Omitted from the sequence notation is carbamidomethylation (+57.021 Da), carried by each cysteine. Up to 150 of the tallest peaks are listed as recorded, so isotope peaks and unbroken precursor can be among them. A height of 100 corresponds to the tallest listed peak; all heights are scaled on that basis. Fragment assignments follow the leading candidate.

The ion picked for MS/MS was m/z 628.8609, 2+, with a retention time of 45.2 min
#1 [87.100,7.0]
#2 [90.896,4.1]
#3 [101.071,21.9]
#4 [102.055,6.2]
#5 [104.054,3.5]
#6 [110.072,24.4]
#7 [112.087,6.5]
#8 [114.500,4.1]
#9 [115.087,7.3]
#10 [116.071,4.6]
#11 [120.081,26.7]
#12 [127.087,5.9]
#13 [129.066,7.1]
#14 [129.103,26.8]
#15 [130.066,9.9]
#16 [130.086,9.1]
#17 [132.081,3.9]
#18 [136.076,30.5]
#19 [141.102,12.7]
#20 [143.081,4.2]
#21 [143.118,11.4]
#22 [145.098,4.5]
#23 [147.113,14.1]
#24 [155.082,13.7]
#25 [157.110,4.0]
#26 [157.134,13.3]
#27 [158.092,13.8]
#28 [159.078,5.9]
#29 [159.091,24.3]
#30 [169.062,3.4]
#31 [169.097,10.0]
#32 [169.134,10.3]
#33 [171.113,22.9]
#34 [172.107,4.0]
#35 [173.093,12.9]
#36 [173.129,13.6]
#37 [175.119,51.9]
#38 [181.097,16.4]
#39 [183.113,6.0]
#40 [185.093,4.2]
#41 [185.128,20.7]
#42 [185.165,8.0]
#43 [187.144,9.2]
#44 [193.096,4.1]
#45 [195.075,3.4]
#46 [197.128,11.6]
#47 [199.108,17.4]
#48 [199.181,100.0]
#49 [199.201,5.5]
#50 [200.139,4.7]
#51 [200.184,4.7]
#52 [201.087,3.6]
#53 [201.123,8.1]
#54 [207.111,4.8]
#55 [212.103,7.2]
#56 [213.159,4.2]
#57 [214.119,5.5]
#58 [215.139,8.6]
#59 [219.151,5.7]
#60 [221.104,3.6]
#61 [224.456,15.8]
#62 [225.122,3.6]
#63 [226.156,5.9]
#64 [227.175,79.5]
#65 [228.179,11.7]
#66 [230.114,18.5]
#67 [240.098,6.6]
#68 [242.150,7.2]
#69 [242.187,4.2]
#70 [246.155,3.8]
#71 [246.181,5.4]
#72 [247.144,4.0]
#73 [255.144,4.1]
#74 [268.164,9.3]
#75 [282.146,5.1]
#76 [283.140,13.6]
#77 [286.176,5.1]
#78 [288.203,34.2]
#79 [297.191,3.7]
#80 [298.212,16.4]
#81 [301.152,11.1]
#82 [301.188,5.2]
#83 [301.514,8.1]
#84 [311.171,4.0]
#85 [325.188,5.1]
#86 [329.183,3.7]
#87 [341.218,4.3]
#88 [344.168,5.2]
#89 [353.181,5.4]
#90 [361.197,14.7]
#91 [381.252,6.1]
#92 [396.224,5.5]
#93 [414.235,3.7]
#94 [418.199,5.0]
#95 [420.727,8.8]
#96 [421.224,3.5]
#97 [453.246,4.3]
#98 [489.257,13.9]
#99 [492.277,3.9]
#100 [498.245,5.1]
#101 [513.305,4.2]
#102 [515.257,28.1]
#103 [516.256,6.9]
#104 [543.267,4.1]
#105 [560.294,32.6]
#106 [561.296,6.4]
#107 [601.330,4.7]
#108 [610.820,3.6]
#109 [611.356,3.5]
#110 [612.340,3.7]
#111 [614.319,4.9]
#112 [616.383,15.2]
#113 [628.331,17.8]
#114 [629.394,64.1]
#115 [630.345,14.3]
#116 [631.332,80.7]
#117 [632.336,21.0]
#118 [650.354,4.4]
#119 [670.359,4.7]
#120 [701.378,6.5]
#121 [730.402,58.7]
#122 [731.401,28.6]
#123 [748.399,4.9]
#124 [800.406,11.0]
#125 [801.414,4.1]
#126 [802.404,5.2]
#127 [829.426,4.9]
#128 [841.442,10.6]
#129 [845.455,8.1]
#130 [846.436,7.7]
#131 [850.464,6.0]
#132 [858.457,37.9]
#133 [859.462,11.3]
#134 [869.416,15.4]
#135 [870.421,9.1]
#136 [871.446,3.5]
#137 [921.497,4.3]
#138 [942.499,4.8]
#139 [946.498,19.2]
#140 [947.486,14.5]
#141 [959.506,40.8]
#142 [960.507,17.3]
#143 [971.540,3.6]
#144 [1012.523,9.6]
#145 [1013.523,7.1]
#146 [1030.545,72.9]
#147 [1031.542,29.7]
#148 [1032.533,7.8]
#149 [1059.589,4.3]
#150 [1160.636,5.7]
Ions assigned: 175.119 [y1], 361.197 [y2], 489.257 [y3], 560.294 [y4], 631.332 [y5], 730.402 [y6], 858.457 [y7], 959.506 [y8], 1030.545 [y9], 227.175 [b2], 298.212 [b3], 157.110 [y1-H2O], 158.092 [y1-NH3], 344.168 [y2-NH3], 543.267 [y4-NH3], 421.224 [y7-NH3²⁺], 1012.523 [y9-H2O], 381.252 [b4-H2O], 199.181 [a2], 115.087 [internal AA-CO], 143.081 [internal AA], 143.118 [internal VA-CO], 145.098 [internal AT-CO], 155.082 [internal AT-H2O], 157.134 [internal LA-CO], 171.113 [internal VA], 173.093 [internal AT], 185.128 [internal LA], 212.103 [internal TQ-H2O], 230.114 [internal TQ], 242.150 [internal VAA], 268.164 [internal LAT-H2O], 283.140 [internal ATQ-H2O], 286.176 [internal LAT], 301.152 [internal ATQ], 311.171 [internal TQV-H2O], 329.183 [internal TQV], 414.235 [internal LATQ], 101.071 [immonium Q], 112.087 [immonium R-NH3], 159.091 [immonium W], 200.184 [a2 M+1], 228.179 [b2 M+1], 561.296 [y4 M+1], 632.336 [y5 M+1], 731.401 [y6 M+1], 859.462 [y7 M+1], 960.507 [y8 M+1], 1013.523 [y9-H2O M+1], 1031.542 [y9 M+1]
Assignment: ILATQVAAQWR
Assignment confidence: confident, 99%
PTMs: none
Elemental formula: C57H93N17O15
Intensity explained: 54%
Cleavages seen: 9 of 10
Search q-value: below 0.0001
Protein's organism: Streptomyces peucetius
Neutral mass: 1255.707 Da
Order not fixed by the main ion series: none

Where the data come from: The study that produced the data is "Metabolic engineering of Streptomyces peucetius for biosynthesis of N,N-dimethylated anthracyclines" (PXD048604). Sample from Streptomyces peucetius subsp. caesius. Digestion of the proteins employed trypsin. Run on Q Exactive HF, fragmented with HCD.